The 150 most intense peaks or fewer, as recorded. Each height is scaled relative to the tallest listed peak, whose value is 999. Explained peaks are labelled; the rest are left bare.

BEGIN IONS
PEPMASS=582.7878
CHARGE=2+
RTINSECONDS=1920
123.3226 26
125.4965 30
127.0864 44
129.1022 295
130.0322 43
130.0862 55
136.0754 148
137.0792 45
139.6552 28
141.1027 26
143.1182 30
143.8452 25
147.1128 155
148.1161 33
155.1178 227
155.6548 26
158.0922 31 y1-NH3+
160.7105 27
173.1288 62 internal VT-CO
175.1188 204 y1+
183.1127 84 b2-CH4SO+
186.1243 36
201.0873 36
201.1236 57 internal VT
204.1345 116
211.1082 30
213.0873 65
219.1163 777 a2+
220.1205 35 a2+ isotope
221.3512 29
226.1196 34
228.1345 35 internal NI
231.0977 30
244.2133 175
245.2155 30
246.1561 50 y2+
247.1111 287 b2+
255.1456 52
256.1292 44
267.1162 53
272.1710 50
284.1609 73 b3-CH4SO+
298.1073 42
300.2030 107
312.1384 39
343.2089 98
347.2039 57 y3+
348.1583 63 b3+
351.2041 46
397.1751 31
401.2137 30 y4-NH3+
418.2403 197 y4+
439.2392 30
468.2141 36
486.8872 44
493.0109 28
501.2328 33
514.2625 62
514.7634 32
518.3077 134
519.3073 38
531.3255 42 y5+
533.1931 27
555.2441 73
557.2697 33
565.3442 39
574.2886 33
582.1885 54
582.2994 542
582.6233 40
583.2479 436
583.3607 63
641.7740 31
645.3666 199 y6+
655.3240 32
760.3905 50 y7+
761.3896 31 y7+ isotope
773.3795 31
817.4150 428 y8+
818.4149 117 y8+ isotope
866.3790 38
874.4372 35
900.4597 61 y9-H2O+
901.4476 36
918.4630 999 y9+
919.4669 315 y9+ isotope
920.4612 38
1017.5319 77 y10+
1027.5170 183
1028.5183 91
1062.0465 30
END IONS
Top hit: M[+15.9949]VTGDNIATAR - almost certain, 99%
Mods: oxidation on M1 | Theoretical neutral mass: 1163.5605 Da | Error: +0.5 ppm | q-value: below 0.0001

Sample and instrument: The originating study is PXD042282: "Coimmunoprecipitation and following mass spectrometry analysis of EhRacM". Taxon: Entamoeba histolytica HM-1:IMSS. Digest: trypsin. Spectra were acquired on Orbitrap Fusion Lumos.